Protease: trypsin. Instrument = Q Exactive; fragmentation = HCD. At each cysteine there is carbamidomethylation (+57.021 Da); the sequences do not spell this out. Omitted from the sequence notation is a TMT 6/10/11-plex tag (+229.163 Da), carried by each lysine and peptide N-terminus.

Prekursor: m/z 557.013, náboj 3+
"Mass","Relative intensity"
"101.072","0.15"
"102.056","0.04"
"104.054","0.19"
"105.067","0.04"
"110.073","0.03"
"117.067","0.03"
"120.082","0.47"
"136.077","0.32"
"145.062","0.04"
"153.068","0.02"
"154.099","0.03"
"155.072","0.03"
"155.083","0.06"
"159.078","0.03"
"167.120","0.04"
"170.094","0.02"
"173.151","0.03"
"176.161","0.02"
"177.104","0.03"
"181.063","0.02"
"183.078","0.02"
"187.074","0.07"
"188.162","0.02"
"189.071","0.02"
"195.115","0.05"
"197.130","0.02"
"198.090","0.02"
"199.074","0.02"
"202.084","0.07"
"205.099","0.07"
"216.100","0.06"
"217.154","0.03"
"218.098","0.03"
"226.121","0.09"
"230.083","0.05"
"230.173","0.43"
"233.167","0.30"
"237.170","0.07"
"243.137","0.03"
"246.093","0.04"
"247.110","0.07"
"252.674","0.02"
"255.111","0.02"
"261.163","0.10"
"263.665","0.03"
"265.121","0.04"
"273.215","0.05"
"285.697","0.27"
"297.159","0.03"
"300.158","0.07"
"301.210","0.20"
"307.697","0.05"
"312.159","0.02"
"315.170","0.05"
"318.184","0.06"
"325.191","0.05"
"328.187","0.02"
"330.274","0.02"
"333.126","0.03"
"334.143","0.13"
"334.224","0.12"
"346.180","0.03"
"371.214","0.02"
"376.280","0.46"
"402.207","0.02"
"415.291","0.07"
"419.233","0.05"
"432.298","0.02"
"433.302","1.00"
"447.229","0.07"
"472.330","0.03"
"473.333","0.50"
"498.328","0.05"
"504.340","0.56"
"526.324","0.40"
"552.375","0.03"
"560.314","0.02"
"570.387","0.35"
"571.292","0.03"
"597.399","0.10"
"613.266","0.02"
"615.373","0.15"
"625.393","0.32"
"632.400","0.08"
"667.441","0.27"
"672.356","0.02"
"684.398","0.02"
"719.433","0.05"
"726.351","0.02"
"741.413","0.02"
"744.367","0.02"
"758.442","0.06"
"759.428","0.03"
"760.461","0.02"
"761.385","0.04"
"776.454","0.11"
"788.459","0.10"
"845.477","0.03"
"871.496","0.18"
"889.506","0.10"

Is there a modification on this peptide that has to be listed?
The answer is no.

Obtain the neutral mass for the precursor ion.
1668.017 Da, the result of (m/z minus 1.00728) times 3.

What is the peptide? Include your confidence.
#1 APQVYTIPPPK (99%)

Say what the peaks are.
473.333 y2; 376.280 y1; 230.173 intact tag; 526.324 b3; 570.387 y3; 625.393 b4; 136.077 imm Y; 667.441 y4; 285.697 y3^2; 301.210 b1; 871.496 b6-H2O; 101.072 imm Q; 334.224 y4^2; 889.506 b6; 597.399 a4; 788.459 b5; 237.170 y2^2; 273.215 a1; 498.328 a3; 325.191 internal PQV; 552.375 y3-H2O; 760.461 a5

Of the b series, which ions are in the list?
b1, b3, b4, b5 and b6.

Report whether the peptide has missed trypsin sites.
Count: 0.

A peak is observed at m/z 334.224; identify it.
You are looking at y4^2 at m/z 334.224, which corresponds to the last 4 residues (PPPK), charge 2+.